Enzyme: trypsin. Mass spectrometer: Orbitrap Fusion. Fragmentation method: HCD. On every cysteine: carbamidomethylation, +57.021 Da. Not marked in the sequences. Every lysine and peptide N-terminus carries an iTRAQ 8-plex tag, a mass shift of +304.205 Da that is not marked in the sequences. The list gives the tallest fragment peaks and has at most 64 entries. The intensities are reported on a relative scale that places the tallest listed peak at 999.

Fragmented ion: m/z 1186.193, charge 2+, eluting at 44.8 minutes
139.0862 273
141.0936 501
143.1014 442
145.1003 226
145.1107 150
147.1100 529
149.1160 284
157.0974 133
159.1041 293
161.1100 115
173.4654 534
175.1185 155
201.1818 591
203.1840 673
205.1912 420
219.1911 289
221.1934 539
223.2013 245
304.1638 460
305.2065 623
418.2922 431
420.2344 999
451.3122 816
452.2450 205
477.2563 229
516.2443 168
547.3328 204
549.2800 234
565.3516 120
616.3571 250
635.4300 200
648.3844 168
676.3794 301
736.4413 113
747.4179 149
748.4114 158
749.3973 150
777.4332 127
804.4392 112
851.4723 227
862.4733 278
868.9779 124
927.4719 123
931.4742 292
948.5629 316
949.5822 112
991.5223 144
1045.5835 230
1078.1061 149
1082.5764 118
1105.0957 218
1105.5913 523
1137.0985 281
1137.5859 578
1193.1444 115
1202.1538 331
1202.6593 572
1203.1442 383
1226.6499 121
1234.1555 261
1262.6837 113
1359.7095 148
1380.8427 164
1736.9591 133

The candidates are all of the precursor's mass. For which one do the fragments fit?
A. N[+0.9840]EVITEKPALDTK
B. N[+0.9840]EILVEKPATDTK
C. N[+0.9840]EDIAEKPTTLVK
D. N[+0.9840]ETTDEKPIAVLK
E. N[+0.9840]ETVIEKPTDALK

E, that is, N[+0.9840]ETVIEKPTDALK. Matched b and y ions stand at 7 for A, 3 for B, 4 for C, 3 for D and 11 for E.

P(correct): 99%
Labelled peaks: 451.3122 y1 | 635.4300 y3 | 948.5629 y6 | 1380.8427 y7 | 420.2344 b1 | 549.2800 b2 | 749.3973 b4 | 862.4733 b5 | 991.5223 b6 | 1736.9591 b10 | 868.9779 b10++